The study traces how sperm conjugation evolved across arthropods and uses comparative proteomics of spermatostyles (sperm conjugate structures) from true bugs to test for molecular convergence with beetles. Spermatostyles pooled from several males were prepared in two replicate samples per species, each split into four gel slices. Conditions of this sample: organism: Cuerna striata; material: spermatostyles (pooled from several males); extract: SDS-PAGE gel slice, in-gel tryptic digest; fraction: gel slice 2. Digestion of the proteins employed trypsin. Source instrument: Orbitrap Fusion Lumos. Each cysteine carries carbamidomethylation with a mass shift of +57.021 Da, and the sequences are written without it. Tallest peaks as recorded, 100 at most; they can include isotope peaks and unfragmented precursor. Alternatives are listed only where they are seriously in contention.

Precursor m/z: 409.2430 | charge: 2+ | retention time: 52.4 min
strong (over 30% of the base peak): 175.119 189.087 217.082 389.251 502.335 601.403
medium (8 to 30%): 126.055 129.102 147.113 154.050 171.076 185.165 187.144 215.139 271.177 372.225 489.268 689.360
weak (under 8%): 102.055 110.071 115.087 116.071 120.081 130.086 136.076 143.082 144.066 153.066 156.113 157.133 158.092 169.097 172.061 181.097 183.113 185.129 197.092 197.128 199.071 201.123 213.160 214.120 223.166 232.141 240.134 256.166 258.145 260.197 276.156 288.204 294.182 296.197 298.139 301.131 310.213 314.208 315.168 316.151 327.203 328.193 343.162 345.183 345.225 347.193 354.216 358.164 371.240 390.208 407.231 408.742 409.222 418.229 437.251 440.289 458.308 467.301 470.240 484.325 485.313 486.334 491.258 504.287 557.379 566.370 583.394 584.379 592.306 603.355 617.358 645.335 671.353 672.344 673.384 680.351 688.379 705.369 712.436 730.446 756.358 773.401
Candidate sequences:
1) SEVLTLR 0.99
PTMs: none; Precursor error: +1.1 ppm; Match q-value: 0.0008; Measured neutral mass: 816.471 Da
Annotated peaks:
175.119	y1 +R
288.204	y2 +L
389.251	y3 +T
502.335	y4 +L
601.403	y5 +V
730.446	y6 +E
217.082	b2 +SE
316.151	b3 +V
158.092	y1-NH3
271.177	y2-NH3
371.240	y3-H2O
372.225	y3-NH3
484.325	y4-H2O
485.313	y4-NH3
583.394	y5-H2O
584.379	y5-NH3
712.436	y6-H2O
199.071	b2-H2O
298.139	b3-H2O
189.087	a2
185.165	internal VL-CO
187.144	internal LT-CO
197.128	internal LT-H2O
213.160	internal VL
215.139	internal LT
296.197	internal VLT-H2O
314.208	internal VLT
102.055	Imm-E